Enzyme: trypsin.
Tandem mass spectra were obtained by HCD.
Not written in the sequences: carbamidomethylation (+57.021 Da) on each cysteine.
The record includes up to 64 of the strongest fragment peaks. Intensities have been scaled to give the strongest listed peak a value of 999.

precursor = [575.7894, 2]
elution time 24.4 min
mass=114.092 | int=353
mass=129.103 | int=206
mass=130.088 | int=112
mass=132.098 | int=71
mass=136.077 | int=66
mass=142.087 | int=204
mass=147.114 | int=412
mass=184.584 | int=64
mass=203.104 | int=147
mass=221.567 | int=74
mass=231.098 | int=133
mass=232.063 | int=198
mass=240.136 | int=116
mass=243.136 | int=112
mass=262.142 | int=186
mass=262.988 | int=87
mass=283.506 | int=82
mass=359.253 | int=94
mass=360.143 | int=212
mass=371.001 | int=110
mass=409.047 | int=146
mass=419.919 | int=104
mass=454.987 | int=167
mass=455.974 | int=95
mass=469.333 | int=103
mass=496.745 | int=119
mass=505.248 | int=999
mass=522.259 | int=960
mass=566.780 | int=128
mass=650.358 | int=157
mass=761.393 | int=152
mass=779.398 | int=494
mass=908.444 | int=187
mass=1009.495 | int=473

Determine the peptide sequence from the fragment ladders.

The neutral mass of the precursor (m/z 575.7894, 2+) is 1149.564 Da.

With water plus a proton (19.018) as the starting point, the y ladder from the C-terminus reads:
y1 147.114: +128.096 = K
y2 262.142: +115.028 = D
y4 522.259: +260.117 = a gap, perhaps L/I + M(+15.99), or P + Y
y5 650.358: +128.099 = K
y6 779.398: +129.040 = E
y7 908.444: +129.046 = E
y8 1009.495: +101.051 = T
Final y -> MH+: 141.08 = V with the terminal +42.01

b ladder, read from the N-terminal end, beginning with a proton (1.007):
b1 142.087: +141.080 = V with the terminal +42.01
b2 243.136: +101.049 = T

These steps get as far as (+42.01)-VTEEK[260.117 Da]DK, leaving the gaps open.

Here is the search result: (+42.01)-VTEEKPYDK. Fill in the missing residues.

PY accounts for the 260.117 gap (calc. 260.116).
The whole peptide comes to 1149.555 Da, against 1149.564 measured.

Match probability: 99%
Fragment ions: a1 = 114.09 | y1-H2O = 129.10 | y1-NH3 = 130.09 | imm. Y = 136.08 | b1 = 142.09 | y1 = 147.11 | internal TE-CO = 203.10 | internal TE = 231.10 | b2 = 243.14 | y2 = 262.14 | internal TEE = 360.14 | y8²⁺ = 505.25 | y4 = 522.26 | parent-H2O²⁺ = 566.78 | y5 = 650.36 | y6-H2O = 761.39 | y6 = 779.40 | y7 = 908.44 | y8 = 1009.50